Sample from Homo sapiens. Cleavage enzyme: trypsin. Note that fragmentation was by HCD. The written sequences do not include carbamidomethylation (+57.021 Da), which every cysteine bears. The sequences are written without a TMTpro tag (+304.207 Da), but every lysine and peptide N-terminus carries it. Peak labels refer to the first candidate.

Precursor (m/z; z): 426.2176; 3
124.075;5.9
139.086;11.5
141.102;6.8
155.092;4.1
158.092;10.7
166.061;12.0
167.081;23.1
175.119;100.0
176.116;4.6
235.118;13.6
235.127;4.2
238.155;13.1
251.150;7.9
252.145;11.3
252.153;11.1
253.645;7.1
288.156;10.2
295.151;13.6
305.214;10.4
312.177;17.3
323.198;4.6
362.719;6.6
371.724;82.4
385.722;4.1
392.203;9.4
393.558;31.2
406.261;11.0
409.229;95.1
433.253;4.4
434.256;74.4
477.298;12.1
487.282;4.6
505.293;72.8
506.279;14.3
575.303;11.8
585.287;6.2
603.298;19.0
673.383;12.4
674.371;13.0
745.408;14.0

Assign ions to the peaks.
mz,ion
175.119,y1
312.177,y2
409.229,y3
506.279,y4
253.645,y4^2
434.256,b1
505.293,b2
158.092,y1-17
295.151,y2-17
392.203,y3-17
575.303,y5-98
288.156,y5-98^2
674.371,y6-98
745.408,y7-98
487.282,b2-18
673.383,b4-98
406.261,a1
477.298,a2
393.558,parent-98^3
235.118,int. PH
305.214,whole tag

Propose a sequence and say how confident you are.
EAVS[Phospho]PPHR
Match confidence: 99%

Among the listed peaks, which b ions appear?
b1 and b2.

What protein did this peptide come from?
Phosphatidate cytidylyltransferase 1 (CDS1, Q92903), residues 15 to 22.

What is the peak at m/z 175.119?
Peak m/z 175.119 -> y1: the last residue (R), charge 1+.

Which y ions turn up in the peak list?
y1, y2, y3 and y4.